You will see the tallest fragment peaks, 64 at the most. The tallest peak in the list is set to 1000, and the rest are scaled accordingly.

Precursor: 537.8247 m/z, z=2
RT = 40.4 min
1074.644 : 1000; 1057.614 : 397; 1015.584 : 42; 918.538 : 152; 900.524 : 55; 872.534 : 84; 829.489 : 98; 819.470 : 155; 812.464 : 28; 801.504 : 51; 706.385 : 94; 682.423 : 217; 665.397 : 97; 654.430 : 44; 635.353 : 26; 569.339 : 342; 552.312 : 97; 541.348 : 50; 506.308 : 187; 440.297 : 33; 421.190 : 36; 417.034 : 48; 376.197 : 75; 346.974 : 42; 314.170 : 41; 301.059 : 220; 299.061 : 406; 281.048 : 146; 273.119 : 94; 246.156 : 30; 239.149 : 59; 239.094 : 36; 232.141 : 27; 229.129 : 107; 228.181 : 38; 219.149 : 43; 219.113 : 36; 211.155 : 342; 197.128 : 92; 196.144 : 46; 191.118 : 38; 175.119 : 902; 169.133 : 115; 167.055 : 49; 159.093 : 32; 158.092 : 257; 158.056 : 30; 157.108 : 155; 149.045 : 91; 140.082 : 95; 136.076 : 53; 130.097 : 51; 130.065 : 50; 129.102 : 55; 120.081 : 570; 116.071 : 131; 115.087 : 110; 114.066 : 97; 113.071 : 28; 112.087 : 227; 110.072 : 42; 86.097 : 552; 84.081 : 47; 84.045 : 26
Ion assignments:
mz,ion
175.119,y(1)
246.156,y(2)
506.308,y(4)
635.353,y(5)
706.385,y(6)
819.470,y(7)
918.538,y(8)
440.297,b(4)
569.339,b(5)
682.423,b(6)
829.489,b(7)
900.524,b(8)
157.108,y(1)-H2O
158.092,y(1)-NH3
229.129,y(2)-NH3
376.197,y(3)-NH3
239.149,b(2)-NH3
552.312,b(5)-NH3
665.397,b(6)-NH3
812.464,b(7)-NH3
228.181,a(2)
541.348,a(5)
654.430,a(6)
872.534,a(8)
1074.644,parent
191.118,int(FA-CO)
219.113,int(FA)
314.170,int(IAE)
84.045,immonium E-H2O
86.097,immonium L/I
112.087,immonium R-NH3
120.081,immonium F
Top hit: RVIAEIFAR
Confidence in the match: 0.99
Runners-up: -
PTMs: none; Molecular formula: C49H83N15O12; Precursor mass error: +0.3 ppm; Matched intensity: 65%; Bonds covered: 8 of 8; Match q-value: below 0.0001; Protein match: 2-oxoglutarate dehydrogenase E1 component (sucA, A0A0B6AC52); Species: Priestia megaterium; Measured neutral mass: 1073.635 Da; Order taken from the database: none

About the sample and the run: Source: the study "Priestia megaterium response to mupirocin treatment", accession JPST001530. Sample: Priestia megaterium NBRC 15308 = ATCC 14581. Conditions of this sample: strain: NBRC 15308 (ATCC 14581). The peptides come from proteins digested with trypsin. The peptides were measured on Q Exactive.